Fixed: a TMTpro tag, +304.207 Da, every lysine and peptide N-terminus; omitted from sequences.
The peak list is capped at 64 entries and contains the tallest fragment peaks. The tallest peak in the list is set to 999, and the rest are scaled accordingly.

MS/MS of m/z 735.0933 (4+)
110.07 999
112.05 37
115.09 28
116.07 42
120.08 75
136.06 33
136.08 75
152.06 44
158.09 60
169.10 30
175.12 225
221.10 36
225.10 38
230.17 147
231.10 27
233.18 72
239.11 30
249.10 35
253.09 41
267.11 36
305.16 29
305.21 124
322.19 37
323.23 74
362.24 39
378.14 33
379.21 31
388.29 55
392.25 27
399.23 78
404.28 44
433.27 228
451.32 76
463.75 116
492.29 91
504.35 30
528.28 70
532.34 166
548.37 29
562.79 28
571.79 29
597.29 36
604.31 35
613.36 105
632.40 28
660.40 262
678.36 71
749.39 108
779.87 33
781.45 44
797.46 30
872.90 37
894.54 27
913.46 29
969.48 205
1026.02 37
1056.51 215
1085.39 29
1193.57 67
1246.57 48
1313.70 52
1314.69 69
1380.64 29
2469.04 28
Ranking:
1) QVQHEESTEGEADHSGYAGELGFR, probability 99%
Modifications: only the fixed ones | Theoretical neutral mass: 2936.3497 Da | Mass error: -1.9 ppm | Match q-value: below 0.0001 | Taxon: Homo sapiens | Neutral mass: 2936.344 Da | Residues whose order the peaks leave open: T8-E11, A12-D13, G16-Y17, G19-E20
Peak annotations: 110.07 immonium H; 120.08 immonium F; 136.08 immonium Y; 158.09 y1-NH3; 175.12 y1; 225.10 internal HS; 231.10 internal TE; 239.11 internal HE-CO; 249.10 internal HE-H2O; 253.09 internal DH; 267.11 internal HE; 305.16 y2-NH3; 305.21 tag ion; 322.19 y2; 379.21 y3; 399.23 b4++; 433.27 b1; 463.75 b5++; 492.29 y4; 504.35 a2; 528.28 b6++; 532.34 b2; 562.79 b7-H2O++; 571.79 b7++; 597.29 y11++; 604.31 y5-NH3; 632.40 a3; 660.40 b3; 678.36 y6; 749.39 y7; 779.87 b11++; 797.46 b4; 872.90 b13++; 969.48 y9; 1056.51 y10; 1193.57 y11

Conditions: The sample was obtained from Homo sapiens. Sample details: strain: LNCaP; material: nuclear lysate. Proteolysis: trypsin. Mass spectrometer: Orbitrap Exploris 480. Fragmentation method: HCD.